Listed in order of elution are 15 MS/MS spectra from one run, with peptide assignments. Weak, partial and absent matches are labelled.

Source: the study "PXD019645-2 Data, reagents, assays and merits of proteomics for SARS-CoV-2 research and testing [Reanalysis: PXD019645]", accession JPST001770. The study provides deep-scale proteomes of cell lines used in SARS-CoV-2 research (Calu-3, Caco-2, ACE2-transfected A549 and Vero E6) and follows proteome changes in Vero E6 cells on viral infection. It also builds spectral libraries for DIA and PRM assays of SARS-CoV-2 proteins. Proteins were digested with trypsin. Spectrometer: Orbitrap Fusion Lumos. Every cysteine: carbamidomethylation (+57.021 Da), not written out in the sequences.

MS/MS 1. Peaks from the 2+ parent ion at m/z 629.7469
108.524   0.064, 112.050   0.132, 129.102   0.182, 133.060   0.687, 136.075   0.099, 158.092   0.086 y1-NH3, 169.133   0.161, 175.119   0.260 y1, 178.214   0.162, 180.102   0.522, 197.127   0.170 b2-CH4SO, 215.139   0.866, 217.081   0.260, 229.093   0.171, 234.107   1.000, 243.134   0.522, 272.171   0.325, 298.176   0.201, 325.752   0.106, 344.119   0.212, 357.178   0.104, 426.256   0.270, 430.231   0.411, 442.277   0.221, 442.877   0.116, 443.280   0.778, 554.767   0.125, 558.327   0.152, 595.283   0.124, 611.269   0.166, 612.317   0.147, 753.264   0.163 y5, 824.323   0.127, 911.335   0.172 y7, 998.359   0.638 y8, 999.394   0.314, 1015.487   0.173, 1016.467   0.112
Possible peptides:
* LM(+15.99)SSAEECCR | 90%
Modifications: oxidation on M2
Cleavages seen: 4 of 9
Residues the ladder does not order: L1-M2, S4-A5, E6-C9

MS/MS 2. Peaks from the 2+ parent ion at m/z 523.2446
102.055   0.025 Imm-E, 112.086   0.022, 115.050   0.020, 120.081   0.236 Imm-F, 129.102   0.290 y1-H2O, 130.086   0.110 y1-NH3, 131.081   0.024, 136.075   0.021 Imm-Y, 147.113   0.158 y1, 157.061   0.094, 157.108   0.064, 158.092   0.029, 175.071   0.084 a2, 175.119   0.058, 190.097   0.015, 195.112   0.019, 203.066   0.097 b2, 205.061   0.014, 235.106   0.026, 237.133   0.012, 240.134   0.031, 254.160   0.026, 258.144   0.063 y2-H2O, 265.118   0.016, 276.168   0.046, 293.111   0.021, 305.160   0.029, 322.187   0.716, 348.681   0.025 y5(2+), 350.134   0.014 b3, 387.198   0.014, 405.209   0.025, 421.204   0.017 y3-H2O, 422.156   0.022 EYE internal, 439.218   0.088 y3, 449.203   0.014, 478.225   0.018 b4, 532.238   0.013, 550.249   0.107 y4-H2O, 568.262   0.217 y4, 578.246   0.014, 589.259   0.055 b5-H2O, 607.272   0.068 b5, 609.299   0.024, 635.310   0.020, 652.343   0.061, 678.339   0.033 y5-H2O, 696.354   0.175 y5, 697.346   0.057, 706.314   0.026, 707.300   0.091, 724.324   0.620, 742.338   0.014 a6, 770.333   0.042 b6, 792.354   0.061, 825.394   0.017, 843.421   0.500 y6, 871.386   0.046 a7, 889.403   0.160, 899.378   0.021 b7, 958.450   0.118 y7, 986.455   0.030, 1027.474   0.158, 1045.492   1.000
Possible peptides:
* SDFKEYEK | 99%
Modifications: none
Cleavages seen: 7 of 7
Residues the ladder does not order: none

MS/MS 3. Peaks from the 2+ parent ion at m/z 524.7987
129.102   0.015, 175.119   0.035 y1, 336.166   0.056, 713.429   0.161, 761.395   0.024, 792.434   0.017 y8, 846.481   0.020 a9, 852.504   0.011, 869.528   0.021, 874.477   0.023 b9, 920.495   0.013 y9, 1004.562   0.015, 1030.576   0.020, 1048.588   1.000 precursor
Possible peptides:
* KQLAASAGFR | 90%
Modifications: none
Cleavages seen: 3 of 9
Residues the ladder does not order: L3-F9

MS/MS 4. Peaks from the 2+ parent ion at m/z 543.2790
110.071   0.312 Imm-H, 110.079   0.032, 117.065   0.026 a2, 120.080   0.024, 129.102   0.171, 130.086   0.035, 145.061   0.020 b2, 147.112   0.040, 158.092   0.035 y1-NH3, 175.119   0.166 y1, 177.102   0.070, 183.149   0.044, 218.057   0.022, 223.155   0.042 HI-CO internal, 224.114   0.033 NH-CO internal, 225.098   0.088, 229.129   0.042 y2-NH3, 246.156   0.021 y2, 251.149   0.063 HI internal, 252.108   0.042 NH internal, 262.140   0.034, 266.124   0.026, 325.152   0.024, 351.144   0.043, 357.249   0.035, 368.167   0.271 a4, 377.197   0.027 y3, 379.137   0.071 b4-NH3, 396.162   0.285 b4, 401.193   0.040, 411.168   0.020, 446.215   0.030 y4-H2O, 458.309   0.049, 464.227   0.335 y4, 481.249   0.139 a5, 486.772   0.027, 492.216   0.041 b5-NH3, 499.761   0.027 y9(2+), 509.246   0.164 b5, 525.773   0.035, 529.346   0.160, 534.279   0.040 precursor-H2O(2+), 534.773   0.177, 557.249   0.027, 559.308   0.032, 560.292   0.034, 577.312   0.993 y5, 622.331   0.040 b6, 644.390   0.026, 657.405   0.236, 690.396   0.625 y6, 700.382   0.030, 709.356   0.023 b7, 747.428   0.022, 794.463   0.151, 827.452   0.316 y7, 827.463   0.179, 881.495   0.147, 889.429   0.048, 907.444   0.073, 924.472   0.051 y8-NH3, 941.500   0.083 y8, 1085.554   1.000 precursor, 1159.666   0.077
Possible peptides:
* SGNHILSMAR | 99%
Modifications: none
Cleavages seen: 9 of 9
Residues the ladder does not order: none

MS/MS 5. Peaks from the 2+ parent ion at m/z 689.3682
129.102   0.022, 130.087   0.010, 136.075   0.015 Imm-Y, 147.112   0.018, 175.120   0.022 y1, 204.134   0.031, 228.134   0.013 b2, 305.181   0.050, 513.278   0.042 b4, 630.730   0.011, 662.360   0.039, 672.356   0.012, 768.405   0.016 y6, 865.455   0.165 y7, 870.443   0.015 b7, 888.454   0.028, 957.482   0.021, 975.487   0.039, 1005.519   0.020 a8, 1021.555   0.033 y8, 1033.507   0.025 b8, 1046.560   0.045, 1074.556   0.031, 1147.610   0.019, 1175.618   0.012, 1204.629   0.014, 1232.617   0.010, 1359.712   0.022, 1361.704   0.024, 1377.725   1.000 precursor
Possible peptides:
* INERPPYYLGR | 99%
Modifications: none
Cleavages seen: 7 of 10
Residues the ladder does not order: I1-N2, P6-Y7, L9-G10

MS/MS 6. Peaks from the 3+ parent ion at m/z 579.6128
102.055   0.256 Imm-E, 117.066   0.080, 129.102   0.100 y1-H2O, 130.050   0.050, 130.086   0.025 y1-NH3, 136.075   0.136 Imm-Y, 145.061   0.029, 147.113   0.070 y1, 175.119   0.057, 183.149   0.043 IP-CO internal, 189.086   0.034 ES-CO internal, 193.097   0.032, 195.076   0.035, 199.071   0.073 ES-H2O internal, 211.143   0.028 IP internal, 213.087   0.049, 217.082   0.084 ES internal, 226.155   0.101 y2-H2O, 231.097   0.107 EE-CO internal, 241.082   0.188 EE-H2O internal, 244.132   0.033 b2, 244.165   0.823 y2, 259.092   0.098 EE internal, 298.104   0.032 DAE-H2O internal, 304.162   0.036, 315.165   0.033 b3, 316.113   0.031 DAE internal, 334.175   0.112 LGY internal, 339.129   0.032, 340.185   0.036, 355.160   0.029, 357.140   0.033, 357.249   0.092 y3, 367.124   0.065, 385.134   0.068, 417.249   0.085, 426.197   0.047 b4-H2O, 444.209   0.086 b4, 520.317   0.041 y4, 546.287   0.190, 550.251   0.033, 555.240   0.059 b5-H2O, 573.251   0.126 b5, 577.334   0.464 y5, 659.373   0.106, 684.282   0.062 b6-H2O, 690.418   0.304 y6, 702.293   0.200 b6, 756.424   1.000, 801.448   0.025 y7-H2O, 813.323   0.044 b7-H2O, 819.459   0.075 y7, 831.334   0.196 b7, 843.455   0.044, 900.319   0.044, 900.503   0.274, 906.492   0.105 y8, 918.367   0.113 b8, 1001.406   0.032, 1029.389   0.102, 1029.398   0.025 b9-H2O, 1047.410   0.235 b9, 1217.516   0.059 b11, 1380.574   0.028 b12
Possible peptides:
* KDAEEEESELGYIPK | 99%
Modifications: none
Cleavages seen: 13 of 14
Residues the ladder does not order: K1-D2

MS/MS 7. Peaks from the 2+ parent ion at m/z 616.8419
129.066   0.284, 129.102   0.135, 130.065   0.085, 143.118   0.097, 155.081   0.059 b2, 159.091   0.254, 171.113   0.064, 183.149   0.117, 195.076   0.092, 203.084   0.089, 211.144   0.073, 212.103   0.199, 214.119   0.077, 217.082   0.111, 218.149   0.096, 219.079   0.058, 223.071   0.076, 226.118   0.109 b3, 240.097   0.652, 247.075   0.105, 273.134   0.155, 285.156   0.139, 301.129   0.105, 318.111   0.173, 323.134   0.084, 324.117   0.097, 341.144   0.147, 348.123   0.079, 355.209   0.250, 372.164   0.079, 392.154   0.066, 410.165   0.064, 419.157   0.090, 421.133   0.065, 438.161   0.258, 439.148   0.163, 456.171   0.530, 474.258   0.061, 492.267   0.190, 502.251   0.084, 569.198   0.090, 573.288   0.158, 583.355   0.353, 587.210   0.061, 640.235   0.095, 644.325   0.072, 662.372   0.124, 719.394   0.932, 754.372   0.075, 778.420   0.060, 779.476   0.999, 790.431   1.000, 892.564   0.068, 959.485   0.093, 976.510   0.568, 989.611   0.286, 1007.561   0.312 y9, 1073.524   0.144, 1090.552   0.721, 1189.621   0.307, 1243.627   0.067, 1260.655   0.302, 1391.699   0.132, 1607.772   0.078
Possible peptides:
* GPAPSGLDLLHR | 60%
* another sequence or form | 40%
Looks chimeric with: DKPLPVPPTLR [z=2] - y5 583.355, y7 779.476, y8 892.564, y9 989.611

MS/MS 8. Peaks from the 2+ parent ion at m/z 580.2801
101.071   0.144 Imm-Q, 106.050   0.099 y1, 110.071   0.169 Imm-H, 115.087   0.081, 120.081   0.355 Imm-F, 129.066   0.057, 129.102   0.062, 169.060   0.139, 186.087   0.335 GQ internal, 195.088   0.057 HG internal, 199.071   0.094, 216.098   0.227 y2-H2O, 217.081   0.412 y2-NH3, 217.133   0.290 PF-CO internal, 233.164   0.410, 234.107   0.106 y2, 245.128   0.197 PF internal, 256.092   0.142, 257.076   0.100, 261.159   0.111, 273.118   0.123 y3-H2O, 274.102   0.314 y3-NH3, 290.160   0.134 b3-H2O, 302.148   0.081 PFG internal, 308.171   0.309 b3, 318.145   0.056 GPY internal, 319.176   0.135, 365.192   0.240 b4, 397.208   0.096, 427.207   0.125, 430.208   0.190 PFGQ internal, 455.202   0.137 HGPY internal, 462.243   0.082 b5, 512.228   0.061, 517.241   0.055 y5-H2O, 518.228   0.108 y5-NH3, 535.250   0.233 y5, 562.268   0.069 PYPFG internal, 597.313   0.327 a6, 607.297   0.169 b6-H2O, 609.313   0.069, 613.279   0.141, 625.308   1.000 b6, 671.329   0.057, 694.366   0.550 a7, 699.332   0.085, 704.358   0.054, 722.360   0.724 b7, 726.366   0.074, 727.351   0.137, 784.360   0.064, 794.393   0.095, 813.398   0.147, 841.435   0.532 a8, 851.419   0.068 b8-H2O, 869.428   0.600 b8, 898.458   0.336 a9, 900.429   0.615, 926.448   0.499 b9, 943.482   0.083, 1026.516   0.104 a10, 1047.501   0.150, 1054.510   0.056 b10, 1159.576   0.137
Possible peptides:
* GLHGPYPFGQS | 99%
Modifications: none
Cleavages seen: 8 of 10
Residues the ladder does not order: G1-H3

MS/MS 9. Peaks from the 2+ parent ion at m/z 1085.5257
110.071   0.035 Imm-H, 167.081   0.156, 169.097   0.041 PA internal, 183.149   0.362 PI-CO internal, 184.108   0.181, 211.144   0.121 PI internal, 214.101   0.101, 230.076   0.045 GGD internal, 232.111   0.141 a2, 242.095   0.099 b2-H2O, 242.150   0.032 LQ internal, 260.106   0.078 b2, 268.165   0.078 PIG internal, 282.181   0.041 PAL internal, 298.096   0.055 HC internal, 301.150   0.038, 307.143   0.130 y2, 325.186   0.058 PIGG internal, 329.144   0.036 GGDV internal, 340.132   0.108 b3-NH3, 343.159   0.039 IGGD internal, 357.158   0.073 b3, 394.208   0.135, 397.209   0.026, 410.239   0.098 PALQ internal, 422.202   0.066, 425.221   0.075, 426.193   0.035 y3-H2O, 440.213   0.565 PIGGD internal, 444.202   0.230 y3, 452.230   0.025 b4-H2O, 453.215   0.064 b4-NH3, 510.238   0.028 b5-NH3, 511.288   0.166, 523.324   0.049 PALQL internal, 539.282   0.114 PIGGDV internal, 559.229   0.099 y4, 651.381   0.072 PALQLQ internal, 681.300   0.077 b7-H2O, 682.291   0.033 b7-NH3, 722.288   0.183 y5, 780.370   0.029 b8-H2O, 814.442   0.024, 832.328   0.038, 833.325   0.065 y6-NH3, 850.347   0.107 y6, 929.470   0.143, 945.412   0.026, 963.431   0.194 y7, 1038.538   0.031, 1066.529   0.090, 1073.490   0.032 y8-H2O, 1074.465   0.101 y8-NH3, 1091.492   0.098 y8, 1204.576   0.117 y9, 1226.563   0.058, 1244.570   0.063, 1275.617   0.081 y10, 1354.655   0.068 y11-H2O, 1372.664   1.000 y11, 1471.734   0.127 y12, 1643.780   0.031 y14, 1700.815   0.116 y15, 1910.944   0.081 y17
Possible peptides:
* QMPIGGDVPALQLQYDHCK | 99%
Modifications: only the fixed ones
Cleavages seen: 15 of 18
Residues the ladder does not order: Q1-M2, G6-D7, C18-K19

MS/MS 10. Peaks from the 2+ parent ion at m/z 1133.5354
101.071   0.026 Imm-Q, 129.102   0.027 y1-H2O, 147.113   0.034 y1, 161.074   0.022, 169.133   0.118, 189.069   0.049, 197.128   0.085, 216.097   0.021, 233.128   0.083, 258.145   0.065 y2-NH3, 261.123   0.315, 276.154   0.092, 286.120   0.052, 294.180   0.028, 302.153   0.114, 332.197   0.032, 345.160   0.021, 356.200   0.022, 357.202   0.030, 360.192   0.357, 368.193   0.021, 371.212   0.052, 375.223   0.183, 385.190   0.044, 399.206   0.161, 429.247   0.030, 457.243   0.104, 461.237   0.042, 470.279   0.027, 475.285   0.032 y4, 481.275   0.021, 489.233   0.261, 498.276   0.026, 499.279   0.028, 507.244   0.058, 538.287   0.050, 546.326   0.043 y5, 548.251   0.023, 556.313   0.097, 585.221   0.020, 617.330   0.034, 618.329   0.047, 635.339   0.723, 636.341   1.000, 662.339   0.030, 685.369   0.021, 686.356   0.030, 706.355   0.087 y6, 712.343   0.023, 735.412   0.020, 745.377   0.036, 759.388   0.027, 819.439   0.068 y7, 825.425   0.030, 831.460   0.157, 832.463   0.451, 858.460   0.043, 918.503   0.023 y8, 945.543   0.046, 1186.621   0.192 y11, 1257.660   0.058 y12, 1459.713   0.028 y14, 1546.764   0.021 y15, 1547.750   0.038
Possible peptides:
* SSQGSSSVSSDAPGNVLCALSQK | 90%
Modifications: only the fixed ones
Cleavages seen: 10 of 22
Residues the ladder does not order: S1-V8, S10-D11, P13-N15, L20-Q22

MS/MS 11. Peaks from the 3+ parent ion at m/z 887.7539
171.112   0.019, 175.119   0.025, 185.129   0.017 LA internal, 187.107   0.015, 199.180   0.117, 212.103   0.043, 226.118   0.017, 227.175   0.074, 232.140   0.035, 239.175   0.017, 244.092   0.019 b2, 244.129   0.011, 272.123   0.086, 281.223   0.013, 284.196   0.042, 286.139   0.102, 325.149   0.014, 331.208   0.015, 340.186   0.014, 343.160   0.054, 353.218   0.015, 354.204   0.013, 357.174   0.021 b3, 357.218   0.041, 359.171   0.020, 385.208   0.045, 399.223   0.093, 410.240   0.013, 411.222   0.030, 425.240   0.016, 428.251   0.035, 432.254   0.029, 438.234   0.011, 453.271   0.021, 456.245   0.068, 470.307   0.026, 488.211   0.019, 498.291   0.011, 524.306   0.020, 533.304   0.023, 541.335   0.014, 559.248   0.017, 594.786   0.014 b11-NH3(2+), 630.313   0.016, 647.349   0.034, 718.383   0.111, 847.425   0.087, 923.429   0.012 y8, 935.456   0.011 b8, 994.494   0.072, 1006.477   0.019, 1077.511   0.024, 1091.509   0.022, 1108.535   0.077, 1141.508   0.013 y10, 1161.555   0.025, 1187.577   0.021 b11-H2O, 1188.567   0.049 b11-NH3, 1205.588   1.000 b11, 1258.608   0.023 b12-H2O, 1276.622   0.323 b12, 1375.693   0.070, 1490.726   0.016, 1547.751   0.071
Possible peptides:
* DQLEAHIQAAQAMLAM(+15.99)DTDETSKK | 85%
* another sequence or form | 15%
Modifications: oxidation on M16
Cleavages seen: 7 of 23
Residues the ladder does not order: D1-Q2, E4-Q8, A9-Q11, M13-L14, A15-M16, D17-K24

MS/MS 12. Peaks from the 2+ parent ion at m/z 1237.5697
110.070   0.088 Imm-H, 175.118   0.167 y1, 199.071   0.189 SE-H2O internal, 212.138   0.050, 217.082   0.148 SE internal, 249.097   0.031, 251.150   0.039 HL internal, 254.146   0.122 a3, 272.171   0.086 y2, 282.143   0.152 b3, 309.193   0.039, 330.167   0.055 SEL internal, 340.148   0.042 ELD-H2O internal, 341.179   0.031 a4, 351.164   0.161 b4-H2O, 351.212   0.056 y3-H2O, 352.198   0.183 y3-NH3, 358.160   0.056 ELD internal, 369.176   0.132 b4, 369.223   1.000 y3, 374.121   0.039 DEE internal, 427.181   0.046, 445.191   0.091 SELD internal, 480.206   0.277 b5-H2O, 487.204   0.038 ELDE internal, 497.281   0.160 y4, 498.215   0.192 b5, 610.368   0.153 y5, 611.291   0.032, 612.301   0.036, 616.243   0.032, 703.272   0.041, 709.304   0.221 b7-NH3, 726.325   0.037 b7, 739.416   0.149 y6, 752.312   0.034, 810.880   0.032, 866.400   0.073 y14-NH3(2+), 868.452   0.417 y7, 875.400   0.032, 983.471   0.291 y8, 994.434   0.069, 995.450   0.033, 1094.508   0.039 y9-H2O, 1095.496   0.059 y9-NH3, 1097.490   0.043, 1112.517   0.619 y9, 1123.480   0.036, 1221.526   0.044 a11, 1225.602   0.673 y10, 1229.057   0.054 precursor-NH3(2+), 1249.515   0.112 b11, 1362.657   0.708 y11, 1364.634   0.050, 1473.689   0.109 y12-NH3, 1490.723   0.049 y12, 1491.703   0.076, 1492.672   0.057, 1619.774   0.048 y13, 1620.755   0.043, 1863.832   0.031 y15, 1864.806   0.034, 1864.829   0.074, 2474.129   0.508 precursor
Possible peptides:
* (-17.03)-QAVSELDEEQHLEDEELQPPR | 99%
Modifications: cyclisation to pyroglutamate on the N-terminus
Cleavages seen: 18 of 20
Residues the ladder does not order: Q1-V3

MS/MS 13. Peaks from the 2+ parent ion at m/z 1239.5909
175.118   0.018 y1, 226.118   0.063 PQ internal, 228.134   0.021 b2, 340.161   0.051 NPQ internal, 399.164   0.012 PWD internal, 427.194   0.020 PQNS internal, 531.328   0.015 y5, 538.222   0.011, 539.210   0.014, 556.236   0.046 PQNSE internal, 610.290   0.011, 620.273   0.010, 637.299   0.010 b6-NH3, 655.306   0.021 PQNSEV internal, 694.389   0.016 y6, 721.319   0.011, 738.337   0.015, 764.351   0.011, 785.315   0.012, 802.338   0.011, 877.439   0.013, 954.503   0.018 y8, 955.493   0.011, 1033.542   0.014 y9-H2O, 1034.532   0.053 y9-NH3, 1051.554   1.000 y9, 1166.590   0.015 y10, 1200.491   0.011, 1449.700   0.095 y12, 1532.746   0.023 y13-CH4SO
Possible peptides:
* LNPQNSEVM(+15.99)PWDPPYYSGVIR | 90%
Modifications: oxidation on M9
Cleavages seen: 8 of 20
Residues the ladder does not order: L1-N2, P3-M9, P10-W11, P14-Y15, S17-I20

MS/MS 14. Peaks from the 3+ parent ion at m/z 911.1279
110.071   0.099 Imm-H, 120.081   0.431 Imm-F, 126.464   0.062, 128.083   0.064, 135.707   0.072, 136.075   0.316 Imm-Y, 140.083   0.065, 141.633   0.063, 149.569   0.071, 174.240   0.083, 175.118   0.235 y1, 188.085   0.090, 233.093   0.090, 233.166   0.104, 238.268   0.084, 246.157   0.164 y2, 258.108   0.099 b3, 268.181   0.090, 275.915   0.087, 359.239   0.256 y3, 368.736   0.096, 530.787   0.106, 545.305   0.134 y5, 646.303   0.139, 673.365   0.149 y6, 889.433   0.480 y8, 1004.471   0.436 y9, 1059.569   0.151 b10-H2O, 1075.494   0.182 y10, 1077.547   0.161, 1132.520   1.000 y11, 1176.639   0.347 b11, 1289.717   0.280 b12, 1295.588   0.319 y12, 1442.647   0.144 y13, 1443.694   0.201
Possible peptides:
* ADAQLLLHNTVIFYGADSEQADIAR | 99%
Modifications: none
Cleavages seen: 13 of 24
Residues the ladder does not order: A1-A3, Q4-V11, S18-E19, A21-D22

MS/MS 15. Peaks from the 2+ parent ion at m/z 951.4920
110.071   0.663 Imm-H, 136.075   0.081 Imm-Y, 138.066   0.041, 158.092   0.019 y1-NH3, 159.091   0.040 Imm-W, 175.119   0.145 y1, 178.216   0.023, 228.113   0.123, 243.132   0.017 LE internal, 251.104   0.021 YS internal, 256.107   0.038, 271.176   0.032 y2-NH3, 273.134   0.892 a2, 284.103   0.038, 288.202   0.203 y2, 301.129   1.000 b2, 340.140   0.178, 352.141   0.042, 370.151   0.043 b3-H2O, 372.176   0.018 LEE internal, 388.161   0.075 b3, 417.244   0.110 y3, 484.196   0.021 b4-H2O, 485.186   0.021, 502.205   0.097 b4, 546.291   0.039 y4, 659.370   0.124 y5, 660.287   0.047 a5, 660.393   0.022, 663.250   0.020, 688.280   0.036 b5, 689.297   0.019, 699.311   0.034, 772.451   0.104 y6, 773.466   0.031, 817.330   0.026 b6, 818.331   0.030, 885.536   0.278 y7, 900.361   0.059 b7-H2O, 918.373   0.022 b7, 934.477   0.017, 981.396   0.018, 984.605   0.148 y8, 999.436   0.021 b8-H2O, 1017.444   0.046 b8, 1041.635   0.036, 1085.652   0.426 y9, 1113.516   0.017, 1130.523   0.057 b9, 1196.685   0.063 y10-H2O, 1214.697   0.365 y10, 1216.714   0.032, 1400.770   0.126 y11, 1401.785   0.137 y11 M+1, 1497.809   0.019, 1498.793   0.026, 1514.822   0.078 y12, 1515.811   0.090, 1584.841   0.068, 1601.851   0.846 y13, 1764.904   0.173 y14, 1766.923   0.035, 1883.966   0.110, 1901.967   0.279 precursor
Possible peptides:
* HYSNWETVLILEELR | 99%
Modifications: none
Cleavages seen: 14 of 14
Residues the ladder does not order: none